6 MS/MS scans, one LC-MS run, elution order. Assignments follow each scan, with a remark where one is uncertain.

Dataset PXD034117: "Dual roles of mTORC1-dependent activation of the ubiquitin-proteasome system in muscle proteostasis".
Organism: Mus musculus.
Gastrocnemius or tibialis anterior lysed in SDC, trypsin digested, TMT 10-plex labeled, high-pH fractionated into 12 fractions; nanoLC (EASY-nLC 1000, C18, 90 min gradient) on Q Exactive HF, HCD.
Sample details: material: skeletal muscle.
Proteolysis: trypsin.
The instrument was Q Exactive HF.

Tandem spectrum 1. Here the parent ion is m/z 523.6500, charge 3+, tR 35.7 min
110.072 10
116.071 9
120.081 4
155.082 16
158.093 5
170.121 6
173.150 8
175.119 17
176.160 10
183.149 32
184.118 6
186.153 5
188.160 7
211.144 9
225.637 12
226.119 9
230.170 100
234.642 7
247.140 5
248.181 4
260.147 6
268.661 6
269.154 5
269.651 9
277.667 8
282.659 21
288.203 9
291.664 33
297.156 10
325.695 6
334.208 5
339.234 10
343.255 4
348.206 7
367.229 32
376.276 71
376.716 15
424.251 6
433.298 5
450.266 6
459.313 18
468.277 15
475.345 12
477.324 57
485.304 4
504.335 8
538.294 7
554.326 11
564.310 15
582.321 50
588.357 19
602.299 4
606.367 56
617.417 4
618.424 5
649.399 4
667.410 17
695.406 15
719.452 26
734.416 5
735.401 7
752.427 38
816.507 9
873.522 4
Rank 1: [+229.1629]-HTNLGPLETK[+229.1629] as its M+1 isotope
Estimated confidence: confident, 99%
Close rivals: none found
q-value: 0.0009
From protein: Complement component C8 alpha chain (C8a, Q8K182)
Taxon: Mus musculus
Order not fixed by the main ion series: none
Peak labels:
mz,ion
110.07,imm. H
155.08,int GP
183.15,int PL-CO
184.12,b1²⁺
211.14,int PL
225.64,b2-H2O²⁺
230.17,tag ion
234.64,b2²⁺
282.66,b3-H2O²⁺
291.66,b3²⁺
339.23,a1
348.21,b4²⁺
367.23,b1
376.28,y1
376.72,b5²⁺
450.27,b2-H2O
459.31,y2-H2O
468.28,b2
477.32,y2
554.33,a3
564.31,b3-H2O
582.32,b3
588.36,y3-H2O
606.37,y3
667.41,a4
695.41,b4
719.45,y4
734.42,b5-H2O
735.40,b5-NH3
752.43,b5
816.51,y5
873.52,y6

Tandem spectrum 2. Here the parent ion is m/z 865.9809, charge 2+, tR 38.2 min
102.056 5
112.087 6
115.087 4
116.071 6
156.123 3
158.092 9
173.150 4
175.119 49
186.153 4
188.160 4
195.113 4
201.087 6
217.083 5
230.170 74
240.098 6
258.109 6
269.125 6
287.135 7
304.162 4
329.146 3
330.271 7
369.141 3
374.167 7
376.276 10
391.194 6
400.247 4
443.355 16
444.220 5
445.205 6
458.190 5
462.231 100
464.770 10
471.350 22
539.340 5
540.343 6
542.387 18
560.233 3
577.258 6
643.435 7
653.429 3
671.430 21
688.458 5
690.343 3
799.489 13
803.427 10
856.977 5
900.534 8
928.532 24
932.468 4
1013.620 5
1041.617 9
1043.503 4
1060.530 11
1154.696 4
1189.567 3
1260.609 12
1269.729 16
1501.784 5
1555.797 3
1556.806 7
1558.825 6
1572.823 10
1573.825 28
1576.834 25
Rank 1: [+229.1629]-KIAEQELLDASER
Estimated confidence: leaning, 75%
Close rivals: K[+229.1629]IAEQELLDASER [doubtful, 25%]
Peak labels, taking the likeliest candidate:
mz,ion
102.06,imm. E
112.09,imm. R-NH3
158.09,y1-NH3
175.12,y1
201.09,int AE
217.08,int SE
230.17,tag ion
240.10,int EQ-H2O
258.11,int EQ
287.14,y2-NH3
304.16,y2
329.15,int AEQ
330.27,a1
374.17,y3-NH3
391.19,y3
443.36,a2
444.22,y4-H2O
445.21,y4-NH3
458.19,int AEQE
462.23,y4
464.77,b6²⁺
471.35,b2
542.39,b3
560.23,y5-NH3
577.26,y5
643.44,a4
671.43,b4
690.34,y6
799.49,b5
803.43,y7
856.98,precursor-H2O²⁺
900.53,a6
928.53,b6
932.47,y8
1013.62,a7
1041.62,b7
1043.50,y9-NH3
1060.53,y9
1154.70,b8
1189.57,y10
1260.61,y11
1269.73,b9

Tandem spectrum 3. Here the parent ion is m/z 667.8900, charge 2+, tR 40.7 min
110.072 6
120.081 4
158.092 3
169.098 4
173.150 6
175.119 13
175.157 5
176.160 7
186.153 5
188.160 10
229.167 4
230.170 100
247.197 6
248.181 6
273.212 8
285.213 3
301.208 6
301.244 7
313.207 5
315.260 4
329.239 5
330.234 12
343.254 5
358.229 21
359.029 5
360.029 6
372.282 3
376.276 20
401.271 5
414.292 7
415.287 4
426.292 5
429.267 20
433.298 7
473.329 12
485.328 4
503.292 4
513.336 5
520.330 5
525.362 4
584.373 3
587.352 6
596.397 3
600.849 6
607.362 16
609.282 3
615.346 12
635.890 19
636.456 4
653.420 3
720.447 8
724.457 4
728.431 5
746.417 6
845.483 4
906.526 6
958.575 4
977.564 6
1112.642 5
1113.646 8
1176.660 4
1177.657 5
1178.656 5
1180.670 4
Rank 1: [+229.1629]-QAWISSGK[+229.1629]
Estimated confidence: fairly confident, 90%
Close rivals: none found
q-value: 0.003
From protein: Copper homeostasis protein cutC homolog (Cutc, Q9D8X1)
Taxon: Mus musculus
Order not fixed by the main ion series: none
Peak labels:
mz,ion
230.17,tag ion
330.23,a1
358.23,b1
376.28,y1
401.27,a2
415.29,y2-H2O
429.27,b2
433.30,y2
520.33,y3
587.35,a3
607.36,y4
615.35,b3
720.45,y5
728.43,b4
906.53,y6
977.56,y7

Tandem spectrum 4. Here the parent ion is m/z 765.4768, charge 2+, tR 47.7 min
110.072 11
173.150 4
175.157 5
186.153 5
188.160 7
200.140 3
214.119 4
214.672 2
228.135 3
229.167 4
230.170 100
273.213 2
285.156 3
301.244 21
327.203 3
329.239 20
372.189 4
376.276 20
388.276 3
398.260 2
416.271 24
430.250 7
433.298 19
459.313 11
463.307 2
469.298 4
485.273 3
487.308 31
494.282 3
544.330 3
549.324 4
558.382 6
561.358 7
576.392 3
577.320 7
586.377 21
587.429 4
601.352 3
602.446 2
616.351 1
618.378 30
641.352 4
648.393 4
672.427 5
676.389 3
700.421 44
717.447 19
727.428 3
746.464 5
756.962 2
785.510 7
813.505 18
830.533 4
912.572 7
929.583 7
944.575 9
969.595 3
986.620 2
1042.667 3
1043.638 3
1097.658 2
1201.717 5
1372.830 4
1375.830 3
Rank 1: [+229.1629]-VSAVNIVGQGK[+229.1629]
Estimated confidence: confident, 99%
Close rivals: none found
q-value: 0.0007
From protein: Titin (Ttn, A2ASS6)
Taxon: Mus musculus
Order not fixed by the main ion series: none
Peak labels:
mz,ion
200.14,int NI-CO
214.12,int VN
228.14,int NI
230.17,tag ion
285.16,int AVN
301.24,a1
327.20,int VNI
329.24,b1
372.19,int SAVN
376.28,y1
388.28,a2
398.26,b2-H2O
416.27,b2
433.30,y2
459.31,a3
469.30,b3-H2O
487.31,b3
544.33,y3-NH3
558.38,a4
561.36,y3
586.38,b4
618.38,y4
672.43,a5
700.42,b5
717.45,y5
756.96,precursor-NH3²⁺
785.51,a6
813.51,b6
830.53,y6
912.57,b7
944.58,y7
969.60,b8
1043.64,y8
1097.66,b9
1201.72,y10

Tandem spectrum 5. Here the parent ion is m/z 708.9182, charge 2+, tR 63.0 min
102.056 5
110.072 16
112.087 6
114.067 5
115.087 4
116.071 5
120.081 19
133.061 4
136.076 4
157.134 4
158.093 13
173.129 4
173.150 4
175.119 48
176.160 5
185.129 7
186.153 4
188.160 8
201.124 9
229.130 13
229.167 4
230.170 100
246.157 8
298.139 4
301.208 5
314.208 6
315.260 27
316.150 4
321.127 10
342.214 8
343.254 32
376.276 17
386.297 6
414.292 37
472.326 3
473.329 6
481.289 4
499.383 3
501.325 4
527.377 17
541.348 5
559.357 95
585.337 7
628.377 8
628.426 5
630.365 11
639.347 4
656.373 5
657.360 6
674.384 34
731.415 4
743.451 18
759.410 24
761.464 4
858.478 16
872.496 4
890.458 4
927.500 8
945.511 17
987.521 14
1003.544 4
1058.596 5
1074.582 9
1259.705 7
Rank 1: [+229.1629]-IALTDN[+0.9840]SLIAR
Estimated confidence: confident, 99%
Close rivals: none found
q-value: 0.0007
From protein: Large ribosomal subunit protein uL30 (Rpl7, P14148)
Taxon: Mus musculus
Order not fixed by the main ion series: none
Peak labels:
mz,ion
112.09,imm. R-NH3
157.13,int AL-CO
158.09,y1-NH3
173.13,int SL-CO
175.12,y1
185.13,int AL
201.12,int SL
229.13,y2-NH3
230.17,tag ion
246.16,y2
298.14,int N[+0.9840]SL-H2O
314.21,int SLI
315.26,a1
316.15,int N[+0.9840]SL
342.21,y3-NH3
343.25,b1
386.30,a2
414.29,b2
472.33,y4
499.38,a3
527.38,b3
541.35,y5-H2O
559.36,y5
628.43,b4
656.37,y6-H2O
657.36,y6-NH3
674.38,y6
743.45,b5
858.48,b6
890.46,y8
927.50,b7-H2O
945.51,b7
1003.54,y9
1058.60,b8
1074.58,y10

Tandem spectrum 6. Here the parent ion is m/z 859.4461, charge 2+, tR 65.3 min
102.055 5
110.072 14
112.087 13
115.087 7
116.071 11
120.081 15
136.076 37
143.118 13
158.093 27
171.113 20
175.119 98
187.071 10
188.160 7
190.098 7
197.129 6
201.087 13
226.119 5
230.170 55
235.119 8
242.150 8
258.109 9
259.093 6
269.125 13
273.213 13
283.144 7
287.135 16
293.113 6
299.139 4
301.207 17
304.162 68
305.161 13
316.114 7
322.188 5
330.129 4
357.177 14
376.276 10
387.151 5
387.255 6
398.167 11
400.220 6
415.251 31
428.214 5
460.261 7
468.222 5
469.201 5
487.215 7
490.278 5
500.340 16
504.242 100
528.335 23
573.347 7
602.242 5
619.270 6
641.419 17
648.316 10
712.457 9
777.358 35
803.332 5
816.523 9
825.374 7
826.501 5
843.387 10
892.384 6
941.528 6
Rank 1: [+229.1629]-ANLLANN[+0.9840]EYYFR
Estimated confidence: confident, 99%
Close rivals: none found
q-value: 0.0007
From protein: Titin (Ttn, A2ASS6)
Taxon: Mus musculus
Order not fixed by the main ion series: none
Peak labels:
mz,ion
102.06,imm. E
112.09,imm. R-NH3
120.08,imm. F
136.08,imm. Y
158.09,y1-NH3
175.12,y1
230.17,tag ion
273.21,a1
293.11,int EY
301.21,b1
305.16,y2-NH3
322.19,y2
387.26,a2
415.25,b2
468.22,y3-NH3
500.34,a3
528.34,b3
641.42,b4
648.32,y4
712.46,b5
777.36,y5
826.50,b6
892.38,y6
941.53,b7